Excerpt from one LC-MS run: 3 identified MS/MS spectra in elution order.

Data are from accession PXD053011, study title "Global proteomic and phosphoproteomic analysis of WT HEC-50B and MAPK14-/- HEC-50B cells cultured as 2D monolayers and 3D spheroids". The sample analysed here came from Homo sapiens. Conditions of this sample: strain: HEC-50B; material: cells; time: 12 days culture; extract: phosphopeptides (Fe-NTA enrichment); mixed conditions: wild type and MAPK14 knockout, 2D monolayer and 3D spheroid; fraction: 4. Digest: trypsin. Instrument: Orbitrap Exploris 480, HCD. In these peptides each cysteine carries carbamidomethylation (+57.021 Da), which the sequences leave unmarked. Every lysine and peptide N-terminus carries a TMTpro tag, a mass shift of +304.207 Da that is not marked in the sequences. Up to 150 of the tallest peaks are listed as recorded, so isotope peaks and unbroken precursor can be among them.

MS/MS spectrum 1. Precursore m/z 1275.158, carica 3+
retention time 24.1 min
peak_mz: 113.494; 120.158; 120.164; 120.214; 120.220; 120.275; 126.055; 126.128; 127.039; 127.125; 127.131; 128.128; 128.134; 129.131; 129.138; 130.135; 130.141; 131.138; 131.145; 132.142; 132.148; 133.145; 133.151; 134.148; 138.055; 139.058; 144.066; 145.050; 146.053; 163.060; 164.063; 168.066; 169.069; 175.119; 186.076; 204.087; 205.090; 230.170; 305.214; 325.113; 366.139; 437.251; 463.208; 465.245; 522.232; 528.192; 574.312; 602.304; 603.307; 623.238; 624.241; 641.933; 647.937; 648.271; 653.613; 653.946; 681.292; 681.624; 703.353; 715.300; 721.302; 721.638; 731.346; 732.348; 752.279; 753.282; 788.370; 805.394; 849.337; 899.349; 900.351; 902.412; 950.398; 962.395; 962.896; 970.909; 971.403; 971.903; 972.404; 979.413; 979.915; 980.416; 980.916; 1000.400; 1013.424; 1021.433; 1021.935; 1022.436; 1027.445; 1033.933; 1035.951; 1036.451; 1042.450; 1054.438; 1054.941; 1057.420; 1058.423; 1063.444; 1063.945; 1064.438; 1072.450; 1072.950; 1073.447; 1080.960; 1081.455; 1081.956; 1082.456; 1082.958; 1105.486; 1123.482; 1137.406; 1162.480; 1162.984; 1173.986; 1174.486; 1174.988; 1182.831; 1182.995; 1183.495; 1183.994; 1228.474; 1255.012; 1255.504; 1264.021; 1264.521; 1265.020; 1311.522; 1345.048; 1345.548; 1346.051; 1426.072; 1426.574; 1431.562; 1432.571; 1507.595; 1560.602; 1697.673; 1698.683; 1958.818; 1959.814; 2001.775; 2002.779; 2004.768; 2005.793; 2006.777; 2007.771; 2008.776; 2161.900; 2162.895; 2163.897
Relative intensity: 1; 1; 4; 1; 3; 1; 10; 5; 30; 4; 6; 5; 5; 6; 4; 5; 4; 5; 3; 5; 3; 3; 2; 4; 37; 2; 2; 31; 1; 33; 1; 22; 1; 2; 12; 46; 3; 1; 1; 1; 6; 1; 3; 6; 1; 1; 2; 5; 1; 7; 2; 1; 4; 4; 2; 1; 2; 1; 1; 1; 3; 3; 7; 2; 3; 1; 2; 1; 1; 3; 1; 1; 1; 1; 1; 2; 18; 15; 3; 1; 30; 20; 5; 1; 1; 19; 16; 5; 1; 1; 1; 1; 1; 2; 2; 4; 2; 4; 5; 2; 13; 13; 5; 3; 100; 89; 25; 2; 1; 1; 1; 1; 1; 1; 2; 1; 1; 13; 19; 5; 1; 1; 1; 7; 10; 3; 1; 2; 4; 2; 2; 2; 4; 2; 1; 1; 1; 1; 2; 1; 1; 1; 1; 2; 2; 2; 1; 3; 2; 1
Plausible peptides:
- CHEGN[Glycan:HexNAc2Hex9]GTFECGACR, probability 90%
Chemical formula: C141[13C]7H236N26[15N]2O82S3
Share of listed intensity explained: 67%
Cleavages seen: 11 of 13
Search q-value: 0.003
Protein match: Integrin beta-1 (ITGB1, P05556)
Species: Homo sapiens
Precursor neutral mass: 3822.452 Da
Assignments: y1 = 175.119 | y4 = 463.208 | y5 = 623.238 | y6 = 752.279 | y7 = 899.349 | y8 = 1000.400 | y9 = 1057.420 | b1 = 465.245 | b2 = 602.304 | b3 = 731.346 | b4 = 788.370 | b5 = 902.412 | a1 = 437.251 | a2 = 574.312 | a3 = 703.353 | HexNAc fragment oxonium = 138.055 | HexNAc fragment oxonium = 144.066 | HexNAc-2H2O oxonium = 168.066 | HexNAc-H2O oxonium = 186.076 | HexNAc oxonium = 204.087 | HexHexNAc oxonium = 366.139 | Hex2HexNAc oxonium = 528.192 | Y0 3+ = 653.613 | Y1 3+ = 721.302 | Y0 2+ = 979.915 | Y1 2+ = 1081.455 | Y2 2+ = 1182.995 | Y3 2+ = 1264.021 | Y4 2+ = 1345.048 | Y5 2+ = 1426.072 | Y0 = 1958.818 | Y1 = 2161.900 | tag ion = 305.214 | reporter ion = 126.128 | reporter ion = 127.125 | reporter ion = 127.131 | reporter ion = 128.128 | reporter ion = 128.134 | reporter ion = 129.131 | reporter ion = 129.138 | reporter ion = 130.135 | reporter ion = 130.141 | reporter ion = 131.138 | reporter ion = 131.145 | reporter ion = 132.142 | reporter ion = 132.148 | reporter ion = 133.145 | reporter ion = 133.151 | reporter ion = 134.148 | HexNAc fragment oxonium M+1 = 139.058 | HexNAc-2H2O oxonium M+1 = 169.069 | HexNAc oxonium M+1 = 205.090 | b2 M+1 = 603.307 | y5 M+1 = 624.241 | Y0 3+ M+1 = 653.946 | Y1 3+ M+1 = 721.638 | b3 M+1 = 732.348 | y6 M+1 = 753.282 | y7 M+1 = 900.351 | Y0 2+ M+1 = 980.416 | Y0 2+ M+2 = 980.916 | y9 M+1 = 1058.423 | Y1 2+ M+1 = 1081.956 | Y1 2+ M+2 = 1082.456 | Y1 2+ M+3 = 1082.958 | Y2 2+ M+1 = 1183.495 | Y2 2+ M+2 = 1183.994 | Y3 2+ M+1 = 1264.521 | Y3 2+ M+2 = 1265.020 | Y4 2+ M+1 = 1345.548 | Y4 2+ M+2 = 1346.051 | Y5 2+ M+1 = 1426.574 | Y0 M+1 = 1959.814 | Y1 M+1 = 2162.895 | Y1 M+2 = 2163.897

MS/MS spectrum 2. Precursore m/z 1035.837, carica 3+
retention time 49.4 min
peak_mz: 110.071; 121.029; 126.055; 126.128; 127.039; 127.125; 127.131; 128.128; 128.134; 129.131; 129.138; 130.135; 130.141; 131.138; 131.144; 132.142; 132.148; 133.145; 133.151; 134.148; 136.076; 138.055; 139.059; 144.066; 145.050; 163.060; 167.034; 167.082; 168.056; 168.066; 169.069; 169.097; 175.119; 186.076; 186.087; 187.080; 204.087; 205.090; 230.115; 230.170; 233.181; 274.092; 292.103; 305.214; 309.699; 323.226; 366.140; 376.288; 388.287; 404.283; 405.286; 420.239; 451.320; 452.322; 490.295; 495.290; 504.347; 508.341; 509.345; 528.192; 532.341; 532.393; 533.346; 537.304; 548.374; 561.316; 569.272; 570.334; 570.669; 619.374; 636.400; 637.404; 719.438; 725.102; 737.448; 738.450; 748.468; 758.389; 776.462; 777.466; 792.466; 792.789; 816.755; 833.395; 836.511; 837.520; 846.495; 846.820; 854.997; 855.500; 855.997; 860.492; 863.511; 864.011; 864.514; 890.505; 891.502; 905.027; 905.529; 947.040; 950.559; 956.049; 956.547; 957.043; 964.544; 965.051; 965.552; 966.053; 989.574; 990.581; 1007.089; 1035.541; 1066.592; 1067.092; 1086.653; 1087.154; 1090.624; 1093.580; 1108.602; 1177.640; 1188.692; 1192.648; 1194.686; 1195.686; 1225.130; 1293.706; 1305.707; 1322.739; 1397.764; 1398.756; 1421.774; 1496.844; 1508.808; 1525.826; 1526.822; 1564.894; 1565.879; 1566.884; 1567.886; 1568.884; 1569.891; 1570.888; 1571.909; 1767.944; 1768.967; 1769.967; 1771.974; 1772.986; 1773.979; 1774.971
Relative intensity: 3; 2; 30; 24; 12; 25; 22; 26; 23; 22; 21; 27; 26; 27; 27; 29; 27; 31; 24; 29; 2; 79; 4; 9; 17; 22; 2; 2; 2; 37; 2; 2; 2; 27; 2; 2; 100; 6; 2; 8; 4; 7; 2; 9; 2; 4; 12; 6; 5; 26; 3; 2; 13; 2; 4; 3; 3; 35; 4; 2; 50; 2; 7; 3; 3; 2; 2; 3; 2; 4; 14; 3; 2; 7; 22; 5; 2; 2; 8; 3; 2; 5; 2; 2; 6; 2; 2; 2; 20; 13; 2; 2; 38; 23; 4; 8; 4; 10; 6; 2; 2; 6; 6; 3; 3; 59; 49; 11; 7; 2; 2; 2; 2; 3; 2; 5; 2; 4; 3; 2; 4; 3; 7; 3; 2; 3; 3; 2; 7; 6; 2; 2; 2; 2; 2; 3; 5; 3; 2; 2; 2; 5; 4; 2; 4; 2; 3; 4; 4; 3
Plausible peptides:
- VQPFNVTQGK with an N-glycan of about 1378 Da, composition not settled, taking the precursor as the M+1 isotope peak, probability 90%
Precursor neutral mass: 3104.489 Da
Assignments: y1 = 451.320 | y2 = 508.341 | y3 = 636.400 | y4 = 737.448 | y5 = 836.511 | y6 = 950.559 | y8 = 1194.686 | y9 = 1322.739 | b1 = 404.283 | b2 = 532.341 | b4 = 776.462 | b5 = 890.505 | b6 = 989.574 | b7 = 1090.624 | y3-NH3 = 619.374 | y4-H2O = 719.438 | y9-NH3 = 1305.707 | a1 = 376.288 | a2 = 504.347 | a4 = 748.468 | HexNAc fragment oxonium = 138.055 | HexNAc fragment oxonium = 144.066 | HexNAc-2H2O oxonium = 168.066 | HexNAc-H2O oxonium = 186.076 | HexNAc oxonium = 204.087 | HexHexNAc oxonium = 366.140 | Hex2HexNAc oxonium = 528.192 | Y0 2+ = 863.511 | Y1 2+ = 965.051 | Y2 2+ = 1066.592 | QG internal = 186.087 | TQ internal = 230.115 | tag ion = 305.214 | reporter ion = 126.128 | reporter ion = 127.125 | reporter ion = 127.131 | reporter ion = 128.128 | reporter ion = 128.134 | reporter ion = 129.131 | reporter ion = 129.138 | reporter ion = 130.135 | reporter ion = 130.141 | reporter ion = 131.138 | reporter ion = 131.144 | reporter ion = 132.142 | reporter ion = 132.148 | reporter ion = 133.145 | reporter ion = 133.151 | reporter ion = 134.148 | HexNAc fragment oxonium M+1 = 139.059 | HexNAc-2H2O oxonium M+1 = 169.069 | HexNAc-H2O oxonium M+1 = 187.080 | HexNAc oxonium M+1 = 205.090 | b1 M+1 = 405.286 | y1 M+1 = 452.322 | y2 M+1 = 509.345 | b2 M+1 = 533.346 | y3 M+1 = 637.404 | y4 M+1 = 738.450 | b4 M+1 = 777.466 | y5 M+1 = 837.520 | Y0 2+ M+1 = 864.011 | Y0 2+ M+2 = 864.514 | b5 M+1 = 891.502 | Y1 2+ M+1 = 965.552 | Y1 2+ M+2 = 966.053 | b6 M+1 = 990.581 | Y2 2+ M+1 = 1067.092 | y8 M+1 = 1195.686

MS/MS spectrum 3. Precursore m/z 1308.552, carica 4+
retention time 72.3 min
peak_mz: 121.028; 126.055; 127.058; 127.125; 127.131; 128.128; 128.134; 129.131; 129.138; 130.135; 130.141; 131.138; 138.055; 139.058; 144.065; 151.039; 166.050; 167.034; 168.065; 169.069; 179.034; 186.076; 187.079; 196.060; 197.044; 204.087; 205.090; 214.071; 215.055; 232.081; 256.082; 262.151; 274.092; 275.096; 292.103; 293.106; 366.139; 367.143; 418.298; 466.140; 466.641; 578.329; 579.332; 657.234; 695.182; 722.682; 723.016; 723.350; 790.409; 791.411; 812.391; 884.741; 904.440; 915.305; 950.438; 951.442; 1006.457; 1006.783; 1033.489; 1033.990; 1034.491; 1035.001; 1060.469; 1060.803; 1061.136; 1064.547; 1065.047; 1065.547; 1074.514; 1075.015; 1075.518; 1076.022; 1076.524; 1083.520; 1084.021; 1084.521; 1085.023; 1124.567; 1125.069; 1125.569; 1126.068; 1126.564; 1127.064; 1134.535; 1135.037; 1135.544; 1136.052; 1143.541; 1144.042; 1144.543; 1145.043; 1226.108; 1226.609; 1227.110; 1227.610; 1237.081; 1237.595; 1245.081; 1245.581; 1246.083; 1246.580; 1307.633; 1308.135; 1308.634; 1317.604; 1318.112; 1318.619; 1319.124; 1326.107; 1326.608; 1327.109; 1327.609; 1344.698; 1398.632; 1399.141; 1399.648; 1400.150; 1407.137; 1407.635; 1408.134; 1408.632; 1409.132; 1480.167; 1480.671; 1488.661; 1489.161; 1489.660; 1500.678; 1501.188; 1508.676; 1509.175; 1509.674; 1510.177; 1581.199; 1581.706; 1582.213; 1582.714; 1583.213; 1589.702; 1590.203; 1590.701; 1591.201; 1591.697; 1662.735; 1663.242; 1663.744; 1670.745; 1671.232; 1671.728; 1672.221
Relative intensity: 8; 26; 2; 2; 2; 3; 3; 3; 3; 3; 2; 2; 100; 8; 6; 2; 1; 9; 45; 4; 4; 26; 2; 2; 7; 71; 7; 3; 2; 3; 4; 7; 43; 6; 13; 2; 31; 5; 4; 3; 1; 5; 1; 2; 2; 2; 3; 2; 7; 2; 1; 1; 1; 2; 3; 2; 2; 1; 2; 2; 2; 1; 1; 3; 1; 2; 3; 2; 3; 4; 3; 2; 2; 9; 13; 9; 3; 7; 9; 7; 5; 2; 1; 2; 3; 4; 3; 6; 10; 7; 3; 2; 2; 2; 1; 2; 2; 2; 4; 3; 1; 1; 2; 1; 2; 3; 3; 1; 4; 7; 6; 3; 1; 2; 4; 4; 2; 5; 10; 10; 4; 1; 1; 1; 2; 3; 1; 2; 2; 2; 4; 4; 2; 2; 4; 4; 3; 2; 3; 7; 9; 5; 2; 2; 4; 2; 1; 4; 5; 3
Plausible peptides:
- LCPDCPLLAPLN[Glycan:HexNAc5Hex8NeuAc3]DSR at M+1, probability 90%
Chemical formula: C202[13C]7H342N30[15N]2O116S2
Share of listed intensity explained: 55%
Cleavages seen: 6 of 14
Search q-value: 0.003
Protein match: Alpha-2-HS-glycoprotein (AHSG, P12763)
Species: Bos taurus
Precursor neutral mass: 5230.179 Da (M+1 peak)
Assignments: y2 = 262.151 | b1 = 418.298 | b2 = 578.329 | b4 = 790.409 | b5 = 950.438 | b9 = 1344.698 | HexNAc fragment oxonium = 138.055 | HexNAc fragment oxonium = 144.065 | HexNAc-2H2O oxonium = 168.065 | HexNAc-H2O oxonium = 186.076 | HexNAc oxonium = 204.087 | NeuAc-H2O oxonium = 274.092 | NeuAc oxonium = 292.103 | HexHexNAc oxonium = 366.139 | HexHexNAcNeuAc oxonium = 657.234 | Y1 2+ = 1124.567 | Y2 2+ = 1226.108 | reporter ion = 127.125 | reporter ion = 127.131 | reporter ion = 128.128 | reporter ion = 128.134 | reporter ion = 129.131 | reporter ion = 129.138 | reporter ion = 130.135 | reporter ion = 130.141 | reporter ion = 131.138 | HexNAc fragment oxonium M+1 = 139.058 | HexNAc-2H2O oxonium M+1 = 169.069 | HexNAc-H2O oxonium M+1 = 187.079 | HexNAc oxonium M+1 = 205.090 | NeuAc-H2O oxonium M+1 = 275.096 | NeuAc oxonium M+1 = 293.106 | HexHexNAc oxonium M+1 = 367.143 | b2 M+1 = 579.332 | b4 M+1 = 791.411 | b5 M+1 = 951.442 | Y1 2+ M+1 = 1125.069 | Y1 2+ M+2 = 1125.569 | Y1 2+ M+3 = 1126.068 | Y2 2+ M+1 = 1226.609 | Y2 2+ M+2 = 1227.110 | Y2 2+ M+3 = 1227.610